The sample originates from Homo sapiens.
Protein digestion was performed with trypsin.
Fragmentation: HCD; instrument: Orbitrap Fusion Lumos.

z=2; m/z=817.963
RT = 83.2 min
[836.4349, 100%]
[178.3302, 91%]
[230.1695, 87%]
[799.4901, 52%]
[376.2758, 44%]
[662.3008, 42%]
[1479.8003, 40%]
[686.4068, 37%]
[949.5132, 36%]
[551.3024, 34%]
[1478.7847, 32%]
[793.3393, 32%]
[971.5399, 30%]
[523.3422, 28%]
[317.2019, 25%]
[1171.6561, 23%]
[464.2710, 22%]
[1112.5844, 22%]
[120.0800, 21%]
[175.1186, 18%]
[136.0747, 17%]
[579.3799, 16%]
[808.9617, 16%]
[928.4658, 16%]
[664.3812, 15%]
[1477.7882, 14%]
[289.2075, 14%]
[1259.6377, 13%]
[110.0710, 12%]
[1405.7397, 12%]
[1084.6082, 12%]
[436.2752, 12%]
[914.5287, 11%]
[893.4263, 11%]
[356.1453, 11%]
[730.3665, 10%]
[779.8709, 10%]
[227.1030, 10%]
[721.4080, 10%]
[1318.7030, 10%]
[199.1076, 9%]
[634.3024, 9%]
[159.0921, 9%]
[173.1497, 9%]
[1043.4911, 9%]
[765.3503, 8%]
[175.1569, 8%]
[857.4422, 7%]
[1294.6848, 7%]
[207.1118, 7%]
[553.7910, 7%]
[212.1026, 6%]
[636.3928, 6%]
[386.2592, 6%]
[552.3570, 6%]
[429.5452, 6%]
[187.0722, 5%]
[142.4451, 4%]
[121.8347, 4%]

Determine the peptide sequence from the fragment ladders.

From precursor m/z 817.963 and charge 2+, the neutral mass comes to 1633.911 Da.

The y ions, taken from the C-terminus, build up from water plus a proton (19.018):
y1 376.2758: +357.2580 = K(+229.16)
y2 523.3422: +147.0664 = F
y3 686.4068: +163.0646 = Y
y4 799.4901: +113.0833 = L/I
y6 971.5399: +172.0498 = tentatively D + G, order unknown
y8 1171.6561: +200.1162 = tentatively L/I + S, or T + V, order unknown
Whole peptide (MH+) minus the last y ion: 463.26 = tentatively A + Y, or F + S, or H + P, after taking off the terminal +229.16, order unknown

From a start of one proton (1.007), the b ions read from the N-terminal end:
b1 317.2019: +316.1946 = S with the terminal +229.16
b2 464.2710: +147.0691 = F
b3 551.3024: +87.0314 = S
b4 664.3812: +113.0788 = L/I
b5 721.4080: +57.0268 = G
b6 836.4349: +115.0269 = D
b7 949.5132: +113.0783 = L/I
b8 1112.5844: +163.0712 = Y
From the last b ion to the whole peptide (MH+ - H2O): 504.32 = tentatively F + K(+229.16), order unknown

The peptide [+229.1629]-SFSLGDIYFK[+229.1629] is the match, with a theoretical mass of 1633.912 Da. Caveat: nothing in these steps tells L from I.

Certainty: 99%
Annotation: 376.2758 -> y1, 523.3422 -> y2, 686.4068 -> y3, 799.4901 -> y4, 971.5399 -> y6, 1171.6561 -> y8, 317.2019 -> b1, 464.2710 -> b2, 551.3024 -> b3, 664.3812 -> b4, 721.4080 -> b5, 836.4349 -> b6, 949.5132 -> b7, 1112.5844 -> b8, 289.2075 -> a1, 436.2752 -> a2, 636.3928 -> a4, 808.9617 -> p-H2O++, 120.0800 -> imm F, 136.0747 -> imm Y, 230.1695 -> cleaved tag
Probable second peptide in the scan: [+229.1629]-DMGEMVTQGQTDAQYMFLR [z=3] - 175.1186 -> y1, 662.3008 -> b4, 793.3393 -> b5, 928.4658 -> y7, 1043.4911 -> y8